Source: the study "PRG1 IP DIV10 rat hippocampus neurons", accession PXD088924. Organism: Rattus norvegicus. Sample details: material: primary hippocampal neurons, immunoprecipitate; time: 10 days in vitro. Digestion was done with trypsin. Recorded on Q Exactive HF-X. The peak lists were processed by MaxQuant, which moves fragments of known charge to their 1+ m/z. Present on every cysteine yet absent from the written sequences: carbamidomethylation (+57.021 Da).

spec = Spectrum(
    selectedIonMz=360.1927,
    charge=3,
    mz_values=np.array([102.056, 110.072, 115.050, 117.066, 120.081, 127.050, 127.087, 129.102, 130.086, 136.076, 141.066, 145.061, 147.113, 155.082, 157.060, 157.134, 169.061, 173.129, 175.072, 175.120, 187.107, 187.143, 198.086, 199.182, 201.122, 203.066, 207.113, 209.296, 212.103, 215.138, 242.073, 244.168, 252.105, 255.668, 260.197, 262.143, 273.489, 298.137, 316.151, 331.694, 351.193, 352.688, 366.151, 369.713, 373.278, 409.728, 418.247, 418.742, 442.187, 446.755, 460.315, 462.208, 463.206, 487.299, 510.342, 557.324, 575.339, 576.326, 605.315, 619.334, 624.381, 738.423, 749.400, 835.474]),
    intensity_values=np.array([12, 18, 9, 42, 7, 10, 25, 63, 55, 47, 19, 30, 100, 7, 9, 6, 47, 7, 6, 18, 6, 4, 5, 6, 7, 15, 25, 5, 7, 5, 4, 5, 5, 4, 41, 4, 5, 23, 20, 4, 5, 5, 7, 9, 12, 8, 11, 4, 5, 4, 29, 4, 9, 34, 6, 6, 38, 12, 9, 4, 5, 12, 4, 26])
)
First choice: EGGPNNHLLK
Certainty: 99%
Competing matches: none in contention
Chemical formula: C46H75N15O15
Calculated mass: 1077.5567 Da
Error: -0.4 ppm
Explained intensity: 45%
Backbone bonds with an ion: 8 of 9
Protein match: Carboxypeptidase E (Cpe, P15087)
Location: 204-213
Organism: Rattus norvegicus
Fragment ions:
102.056: a1
110.072: immonium H
129.102: y1-H2O
130.086: y1-NH3
147.113: y1
169.061: b2-H2O
187.143: y3++
212.103: int GGP
260.197: y2
366.151: int NNH
369.713: y6++
373.278: y3
409.728: y7-NH3++
418.247: y7++
446.755: y8++
463.206: int PNNH
510.342: y4
624.381: y5
738.423: y6
835.474: y7